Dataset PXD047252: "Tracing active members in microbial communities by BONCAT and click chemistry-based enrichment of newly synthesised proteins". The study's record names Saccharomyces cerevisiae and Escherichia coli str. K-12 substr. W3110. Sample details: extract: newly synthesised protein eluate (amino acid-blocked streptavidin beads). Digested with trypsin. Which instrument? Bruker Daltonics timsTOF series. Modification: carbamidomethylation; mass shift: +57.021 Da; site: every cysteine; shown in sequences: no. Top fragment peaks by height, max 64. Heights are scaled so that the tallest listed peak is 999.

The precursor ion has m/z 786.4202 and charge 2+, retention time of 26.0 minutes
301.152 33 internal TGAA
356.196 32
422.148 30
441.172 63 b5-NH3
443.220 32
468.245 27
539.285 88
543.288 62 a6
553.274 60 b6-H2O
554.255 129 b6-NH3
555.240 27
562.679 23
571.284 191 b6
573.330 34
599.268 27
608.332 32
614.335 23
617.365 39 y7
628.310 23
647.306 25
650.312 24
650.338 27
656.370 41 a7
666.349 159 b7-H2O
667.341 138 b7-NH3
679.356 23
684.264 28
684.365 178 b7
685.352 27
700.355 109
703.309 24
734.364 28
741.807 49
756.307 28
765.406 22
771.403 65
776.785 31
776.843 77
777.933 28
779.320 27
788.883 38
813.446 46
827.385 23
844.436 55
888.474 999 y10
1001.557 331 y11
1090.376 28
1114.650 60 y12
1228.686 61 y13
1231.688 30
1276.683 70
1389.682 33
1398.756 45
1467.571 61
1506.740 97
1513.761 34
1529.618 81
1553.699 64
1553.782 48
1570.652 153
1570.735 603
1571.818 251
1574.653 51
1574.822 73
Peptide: GASQNIIPSSTGAAKAV, probability 0.90
PTMs: none
Molecular formula: C66H114N20O24
Calculated monoisotopic mass: 1570.8315 Da
Mass error: -3.6 ppm
Backbone bonds with an ion: 5 of 16
Organism: Escherichia coli
Specificity: one end was not made by the enzyme